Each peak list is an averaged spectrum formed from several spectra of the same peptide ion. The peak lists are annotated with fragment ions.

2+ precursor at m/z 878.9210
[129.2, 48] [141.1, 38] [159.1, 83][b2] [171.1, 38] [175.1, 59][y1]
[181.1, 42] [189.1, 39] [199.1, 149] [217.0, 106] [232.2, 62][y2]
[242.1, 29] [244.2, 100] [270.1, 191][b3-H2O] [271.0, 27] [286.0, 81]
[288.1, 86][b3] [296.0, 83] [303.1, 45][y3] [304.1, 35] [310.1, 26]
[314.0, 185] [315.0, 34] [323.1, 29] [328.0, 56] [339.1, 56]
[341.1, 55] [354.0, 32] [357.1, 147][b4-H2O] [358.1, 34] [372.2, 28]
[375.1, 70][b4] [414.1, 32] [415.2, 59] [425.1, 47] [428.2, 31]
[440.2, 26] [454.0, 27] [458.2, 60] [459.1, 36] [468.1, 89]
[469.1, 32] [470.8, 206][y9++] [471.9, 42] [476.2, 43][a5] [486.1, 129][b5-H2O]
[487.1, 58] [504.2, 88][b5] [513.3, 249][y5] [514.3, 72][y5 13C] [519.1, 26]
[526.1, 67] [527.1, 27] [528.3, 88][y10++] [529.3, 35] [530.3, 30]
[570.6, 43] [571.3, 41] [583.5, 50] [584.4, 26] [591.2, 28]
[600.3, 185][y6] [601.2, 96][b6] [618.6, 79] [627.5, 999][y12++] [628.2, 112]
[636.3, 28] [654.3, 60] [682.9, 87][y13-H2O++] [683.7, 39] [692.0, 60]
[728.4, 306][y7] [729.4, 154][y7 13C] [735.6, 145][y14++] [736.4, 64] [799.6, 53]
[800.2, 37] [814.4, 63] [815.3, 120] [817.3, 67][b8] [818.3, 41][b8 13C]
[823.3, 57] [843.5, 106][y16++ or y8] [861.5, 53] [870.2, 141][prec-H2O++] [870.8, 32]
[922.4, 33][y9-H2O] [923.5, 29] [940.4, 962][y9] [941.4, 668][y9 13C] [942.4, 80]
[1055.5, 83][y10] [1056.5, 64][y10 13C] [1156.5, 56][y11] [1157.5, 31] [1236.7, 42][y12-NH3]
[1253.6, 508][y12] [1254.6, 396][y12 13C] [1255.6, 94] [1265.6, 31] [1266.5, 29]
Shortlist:
  ASESEPTDPDKSPLAGR, confident
Formula: C72H117N21O30; Calculated mass: 1755.8275 Da; Matched intensity: 66%; Bonds covered: 13 of 16; Order not fixed by the main ion series: A1-S2, P9-D10, P13-L14

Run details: organism=Zea mays. For these spectra the fragmentation method was HCD. Fragment tolerance: 0.5 m/z.